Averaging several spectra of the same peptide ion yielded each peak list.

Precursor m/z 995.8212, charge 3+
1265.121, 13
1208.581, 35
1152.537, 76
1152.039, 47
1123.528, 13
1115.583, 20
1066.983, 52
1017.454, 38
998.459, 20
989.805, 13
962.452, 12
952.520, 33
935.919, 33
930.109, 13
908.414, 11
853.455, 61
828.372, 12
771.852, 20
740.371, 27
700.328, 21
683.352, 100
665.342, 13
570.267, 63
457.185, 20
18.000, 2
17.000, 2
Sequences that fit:
1) TPEEILGIVYGTGNPAQHGGFFPQGADGR: 85%
2) anything else: 15%
Matched intensity: 90%
Cleavages seen: 9 of 28
Stretches of unproven order: T1-E4, G11-G13, N14-F22, P23-R29
Ions assigned: y7 (700.328), y16++ (828.372), y19++ (935.919), y20++ (1017.454), y21++ (1066.983), y22++ (1123.528), y23++ (1152.039), y24++ (1208.581), y25++ (1265.121), b4 (457.185), b5 (570.267), b6 (683.352), b7 (740.371), b8 (853.455), b9 (952.520), b10 (1115.583), b6-H2O (665.342), prec-H2O+++ (989.805), y23++ isotope (1152.537)

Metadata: Sample from Zea mays. Method used for fragmentation: CID.